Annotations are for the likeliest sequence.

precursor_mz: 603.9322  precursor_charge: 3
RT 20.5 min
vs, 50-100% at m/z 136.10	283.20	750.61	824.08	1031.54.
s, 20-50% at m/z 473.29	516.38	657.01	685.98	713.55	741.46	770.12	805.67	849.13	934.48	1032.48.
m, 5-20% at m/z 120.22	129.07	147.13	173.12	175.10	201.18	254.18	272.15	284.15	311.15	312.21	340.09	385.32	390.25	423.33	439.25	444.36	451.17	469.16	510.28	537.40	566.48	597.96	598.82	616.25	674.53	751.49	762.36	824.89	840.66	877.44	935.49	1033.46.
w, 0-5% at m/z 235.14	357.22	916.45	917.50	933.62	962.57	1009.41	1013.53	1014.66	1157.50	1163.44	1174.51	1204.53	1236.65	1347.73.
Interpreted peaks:
| m/z | ion |
|---|---|
| 136.10 | imm. Y |
| 750.61 | y14++ |
| 283.20 | a2 |
| 824.08 | y15++ |
| 1031.54 | y10 |
| 741.46 | y14-H2O++ |
| 1032.48 | y10 isotope |
| 473.29 | y4 |
| 685.98 | y13++ |
| 934.48 | y9 |
| 762.36 | y7-H2O |
| 877.44 | y8 |
| 120.22 | imm. F |
| 597.96 | precursor-H2O+++ |
| 311.15 | b2 |
| 439.25 | y8++ |
| 935.49 | y9 isotope |
| 272.15 | y2-NH3 |
| 175.10 | y1 |
| 933.62 | b8 |
| 916.45 | y9-H2O |
| 917.50 | y9-H2O isotope |
| 1013.53 | y10-H2O |
| 1174.51 | b11 |
ID: YFESDHPGPGSYPSNR (confidence 99%)
PTMs: none | Molecular formula: C80H108N22O27 | Calculated mass: 1808.7754 Da | Bonds covered: 9 of 15 | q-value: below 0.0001 | Source protein: Uveal autoantigen with coiled-coil domains and ankyrin repeats (Uaca, Q8CGB3) | Measured neutral mass: 1808.775 Da | Stretches of unproven order: S4-H6, P9-S11, P13-N15

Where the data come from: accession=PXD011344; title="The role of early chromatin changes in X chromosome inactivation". Species of origin: Mus musculus. The protease here was trypsin. Spectra from Orbitrap Fusion, fragmentation method HCD. Fragment tolerance: 0.5 m/z.